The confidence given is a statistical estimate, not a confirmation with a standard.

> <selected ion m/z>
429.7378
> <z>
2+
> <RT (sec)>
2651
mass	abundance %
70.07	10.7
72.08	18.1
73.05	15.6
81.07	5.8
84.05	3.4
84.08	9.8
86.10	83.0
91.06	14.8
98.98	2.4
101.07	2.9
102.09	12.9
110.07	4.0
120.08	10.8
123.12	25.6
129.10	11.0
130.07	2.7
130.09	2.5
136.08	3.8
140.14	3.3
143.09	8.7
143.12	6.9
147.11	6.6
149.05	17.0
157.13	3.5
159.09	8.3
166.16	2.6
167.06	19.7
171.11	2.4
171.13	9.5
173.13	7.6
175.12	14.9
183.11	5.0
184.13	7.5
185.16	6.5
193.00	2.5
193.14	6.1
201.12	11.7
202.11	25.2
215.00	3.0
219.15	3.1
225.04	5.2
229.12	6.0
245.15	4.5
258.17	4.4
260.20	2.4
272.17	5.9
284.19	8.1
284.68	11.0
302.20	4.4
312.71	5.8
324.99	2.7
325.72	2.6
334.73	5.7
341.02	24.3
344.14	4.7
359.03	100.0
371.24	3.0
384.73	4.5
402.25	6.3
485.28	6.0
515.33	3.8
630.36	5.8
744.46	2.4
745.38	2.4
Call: IDDLVAGR (fairly confident)
Formula: C36H63N11O13
Monoisotopic mass: 857.4607 Da
Error: +0.4 ppm
Share of listed intensity explained: 25%
Bond coverage: 5 of 7
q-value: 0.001
Taxon: Ectocarpus siliculosus
Residues whose order the peaks leave open: V5-G7
Identified fragments: 72.08 = imm. V, 86.10 = imm. L/I, 175.12 = y1+, 201.12 = a2+, 229.12 = b2+, 258.17 = y5++, 344.14 = b3+, 402.25 = y4+, 515.33 = y5+, 630.36 = y6+, 745.38 = y7+

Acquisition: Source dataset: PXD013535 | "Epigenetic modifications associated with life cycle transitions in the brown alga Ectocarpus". This one is from Ectocarpus siliculosus. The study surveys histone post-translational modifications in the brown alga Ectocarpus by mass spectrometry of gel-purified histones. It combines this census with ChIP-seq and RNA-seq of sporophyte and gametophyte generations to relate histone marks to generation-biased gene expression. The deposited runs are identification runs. Conditions of this sample: strain: Ec32; material: histones from isolated nuclei; extract: acid-extracted histones, SDS-PAGE gel band, protease digest. Digestion of the proteins employed trypsin. Fragment spectra were generated by HCD and measured on Q Exactive HF-X.